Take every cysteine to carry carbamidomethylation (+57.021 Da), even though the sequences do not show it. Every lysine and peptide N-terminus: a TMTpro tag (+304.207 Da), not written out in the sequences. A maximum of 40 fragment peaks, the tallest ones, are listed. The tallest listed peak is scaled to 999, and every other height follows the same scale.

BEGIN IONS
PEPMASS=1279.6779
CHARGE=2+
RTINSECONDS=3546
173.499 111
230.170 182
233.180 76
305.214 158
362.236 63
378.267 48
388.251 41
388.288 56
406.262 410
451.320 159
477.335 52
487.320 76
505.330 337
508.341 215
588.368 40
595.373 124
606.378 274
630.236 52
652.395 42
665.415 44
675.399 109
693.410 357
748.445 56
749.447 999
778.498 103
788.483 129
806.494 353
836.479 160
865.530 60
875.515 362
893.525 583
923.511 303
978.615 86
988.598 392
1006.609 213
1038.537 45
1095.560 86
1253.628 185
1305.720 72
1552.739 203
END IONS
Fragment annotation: 451.320 (y1 +K), 508.341 (y2 +G), 595.373 (y3 +S), 652.395 (y4 +G), 749.447 (y5 +P), 836.479 (y6 +S), 923.511 (y7 +S), 1038.537 (y8 +D), 1095.560 (y9 +G), 1253.628 (y11 +GT), 1552.739 (y14 +PSD), 406.262 (b1 +T), 505.330 (b2 +V), 606.378 (b3 +T), 693.410 (b4 +S), 806.494 (b5 +L), 893.525 (b6 +S), 1006.609 (b7 +L), 1305.720 (b10 +PSD), 487.320 (b2-H2O), 588.368 (b3-H2O), 675.399 (b4-H2O), 788.483 (b5-H2O), 875.515 (b6-H2O), 988.598 (b7-H2O), 378.267 (a1), 477.335 (a2), 665.415 (a4), 778.498 (a5), 865.530 (a6), 978.615 (a7), 305.214 (whole tag)
What it could be:
#1 TVTSLSLPSDGTGDSSPGSGK [near certain]
Mods: only the fixed ones
Elemental formula: C95[13C]14H182N24[15N]4O41
Matched intensity: 91%
Bond coverage: 17 of 20
Taxon: Rattus norvegicus
Neutral mass: 2557.341 Da

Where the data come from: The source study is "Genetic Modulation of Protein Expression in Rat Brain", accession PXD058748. The origin of the sample is Rattus norvegicus. The proteins were cleaved with trypsin. Peptides were fragmented with HCD and the spectra were recorded on Orbitrap Fusion.